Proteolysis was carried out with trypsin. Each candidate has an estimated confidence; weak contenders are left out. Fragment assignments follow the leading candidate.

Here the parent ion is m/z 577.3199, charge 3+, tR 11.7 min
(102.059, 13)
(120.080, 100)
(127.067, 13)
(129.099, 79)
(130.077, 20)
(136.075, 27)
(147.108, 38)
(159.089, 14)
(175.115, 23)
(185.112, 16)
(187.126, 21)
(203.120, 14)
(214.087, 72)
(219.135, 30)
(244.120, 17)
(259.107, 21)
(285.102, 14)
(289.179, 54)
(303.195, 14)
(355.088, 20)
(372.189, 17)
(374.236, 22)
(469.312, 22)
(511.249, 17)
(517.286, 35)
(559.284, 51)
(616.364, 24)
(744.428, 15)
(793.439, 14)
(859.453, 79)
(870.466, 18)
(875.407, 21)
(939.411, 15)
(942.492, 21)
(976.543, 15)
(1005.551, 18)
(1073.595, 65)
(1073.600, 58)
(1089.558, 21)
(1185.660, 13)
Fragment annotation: y_4 (374.236); y_11 (976.543); y_12 +P (1073.595)
Match: TASGNIIPSSTGAAKAVGK
Confidence: 0.60
Close rivals: nothing close
Observed mass: 1728.938 Da